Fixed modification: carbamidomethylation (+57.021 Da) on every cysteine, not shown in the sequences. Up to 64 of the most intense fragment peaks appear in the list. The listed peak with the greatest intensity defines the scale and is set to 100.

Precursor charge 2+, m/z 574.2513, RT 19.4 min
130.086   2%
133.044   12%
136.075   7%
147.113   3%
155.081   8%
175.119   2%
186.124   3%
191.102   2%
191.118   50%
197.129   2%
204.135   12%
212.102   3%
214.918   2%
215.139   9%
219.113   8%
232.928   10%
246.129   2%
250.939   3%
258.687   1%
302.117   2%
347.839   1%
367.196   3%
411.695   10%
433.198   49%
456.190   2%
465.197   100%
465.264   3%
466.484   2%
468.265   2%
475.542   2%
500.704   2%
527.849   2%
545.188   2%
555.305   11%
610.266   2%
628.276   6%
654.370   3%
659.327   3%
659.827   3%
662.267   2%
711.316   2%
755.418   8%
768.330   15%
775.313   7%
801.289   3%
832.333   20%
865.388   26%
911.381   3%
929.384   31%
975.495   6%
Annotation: y1 +K = 147.113, y2 +G = 204.135, y3 +Y = 367.196, y5 +CT = 628.276, y6 +M[Oxidation] = 775.313, y7 +G = 832.333, y8 +P = 929.384, y8^2+ = 465.197, b2 +AF = 219.113, y1-NH3 = 130.086, y2-H2O = 186.124, y5-H2O = 610.266, y6-CH4SO = 711.316, y7-CH4SO = 768.330, y8-CH4SO = 865.388, y8-H2O = 911.381, y8-CH4SO^2+ = 433.198, y8-H2O^2+ = 456.190, a2 = 191.118, PG internal = 155.081, PGM[Oxidation] internal = 302.117, immonium C(cam) = 133.044, immonium Y = 136.075
First choice: AFPGM[Oxidation]CTYGK (0.99)
PTMs: oxidation on M5; Elemental formula: C50H74N12O15S2; Precursor mass error: +3.7 ppm; Explained intensity: 79%; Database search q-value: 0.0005; Protein's organism: Homo sapiens

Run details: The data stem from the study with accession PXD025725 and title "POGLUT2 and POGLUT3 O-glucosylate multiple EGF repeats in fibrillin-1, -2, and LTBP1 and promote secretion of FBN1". The sample is from Homo sapiens. Sample conditions: strain: HEK293T; material: recombinant protein purified from conditioned medium; genotype: wild type; protein: FBN2 N-terminal fragment. Proteins were digested with trypsin. Precursors were fragmented using HCD; instrument: Q Exactive.